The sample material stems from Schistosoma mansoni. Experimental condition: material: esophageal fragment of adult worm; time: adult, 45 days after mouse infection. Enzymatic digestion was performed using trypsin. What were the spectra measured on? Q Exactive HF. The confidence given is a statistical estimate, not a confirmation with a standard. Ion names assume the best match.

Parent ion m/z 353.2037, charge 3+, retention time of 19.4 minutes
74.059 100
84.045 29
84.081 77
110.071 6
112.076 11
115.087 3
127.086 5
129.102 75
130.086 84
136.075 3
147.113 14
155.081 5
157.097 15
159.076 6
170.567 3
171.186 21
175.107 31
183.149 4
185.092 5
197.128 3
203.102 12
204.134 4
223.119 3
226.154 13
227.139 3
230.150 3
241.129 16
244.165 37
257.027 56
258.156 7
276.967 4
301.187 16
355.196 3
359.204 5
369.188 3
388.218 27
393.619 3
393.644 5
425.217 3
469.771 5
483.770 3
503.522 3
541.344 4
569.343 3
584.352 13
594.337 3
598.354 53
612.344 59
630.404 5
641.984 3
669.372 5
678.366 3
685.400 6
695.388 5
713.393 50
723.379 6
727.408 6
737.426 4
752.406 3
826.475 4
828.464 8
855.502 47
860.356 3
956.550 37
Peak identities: y1^2 = 74.059, Imm-K-NH3 = 84.081, int GP-CO = 127.086, y1-H2O = 129.102, y1-NH3 = 130.086, y1 = 147.113, int GP = 155.081, a2 = 175.107, b2-H2O = 185.092, b2 = 203.102, y2-H2O = 226.154, y2-NH3 = 227.139, y2 = 244.165, int TR = 258.156, y3 = 301.187, int PLSG = 355.196, int TTR = 359.204, y4 = 388.218, y9-H2O^2 = 469.771, y6 = 598.354, y7-NH3 = 737.426, y8 = 855.502, y9 = 956.550
Proposed peptide: TTTRPLSGPK - high, 99%
PTMs: none
Intensity explained: 63%
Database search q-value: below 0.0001
Organism: Schistosoma mansoni
Order not fixed by the main ion series: T3-R4, P5-L6